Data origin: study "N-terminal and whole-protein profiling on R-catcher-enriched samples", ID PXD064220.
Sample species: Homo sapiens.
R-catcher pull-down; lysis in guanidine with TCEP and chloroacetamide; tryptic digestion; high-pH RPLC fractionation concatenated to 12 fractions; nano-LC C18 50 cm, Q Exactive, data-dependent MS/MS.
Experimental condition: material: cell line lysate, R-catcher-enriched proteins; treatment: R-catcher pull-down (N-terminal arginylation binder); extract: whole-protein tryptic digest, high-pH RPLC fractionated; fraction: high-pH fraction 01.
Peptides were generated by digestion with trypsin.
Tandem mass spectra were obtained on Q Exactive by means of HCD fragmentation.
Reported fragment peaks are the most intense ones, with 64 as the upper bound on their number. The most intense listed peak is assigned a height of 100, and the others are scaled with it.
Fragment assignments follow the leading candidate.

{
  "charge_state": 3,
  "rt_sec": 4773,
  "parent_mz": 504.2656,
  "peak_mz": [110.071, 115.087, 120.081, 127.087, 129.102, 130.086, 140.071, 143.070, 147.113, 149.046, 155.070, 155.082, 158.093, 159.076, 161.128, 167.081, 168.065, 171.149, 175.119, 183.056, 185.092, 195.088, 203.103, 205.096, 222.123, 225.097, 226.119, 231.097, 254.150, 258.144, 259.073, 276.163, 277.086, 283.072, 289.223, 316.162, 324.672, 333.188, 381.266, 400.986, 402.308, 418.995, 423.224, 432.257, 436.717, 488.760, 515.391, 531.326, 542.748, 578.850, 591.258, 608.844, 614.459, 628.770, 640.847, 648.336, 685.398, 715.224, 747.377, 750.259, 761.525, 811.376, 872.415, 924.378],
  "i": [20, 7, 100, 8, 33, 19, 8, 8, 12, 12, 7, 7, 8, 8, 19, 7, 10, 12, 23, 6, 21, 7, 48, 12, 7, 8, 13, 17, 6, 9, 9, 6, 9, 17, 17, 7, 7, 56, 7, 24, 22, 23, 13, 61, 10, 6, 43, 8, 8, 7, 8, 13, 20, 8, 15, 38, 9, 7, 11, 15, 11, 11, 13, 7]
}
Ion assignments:
y1+ +K 147.113
y2+ +K[+14.0157] 289.223
y3+ +I 402.308
y4+ +L 515.391
y5+ +V 614.459
y6+ +F 761.525
y6++ 381.266
y10++ 640.847
b2+ +TE 231.097
b6+ 750.259
y1-H2O+ 129.102
y1-NH3+ 130.086
a2+ 203.103
imm(F) 120.081
Candidate: TEM[+15.9949]ENEFVLIK[+14.0157]K, 90%
Modified residues: oxidation on M3 and methylation on K11
Formula: C67H111N15O22S
Calculated mass: 1509.7749 Da
Precursor error: +0.1 ppm
Bond coverage: 7 of 11
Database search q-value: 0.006
Protein: Keratin, type II cytoskeletal 8 (KRT8, P05787)
Location: 187-198
Organism: Homo sapiens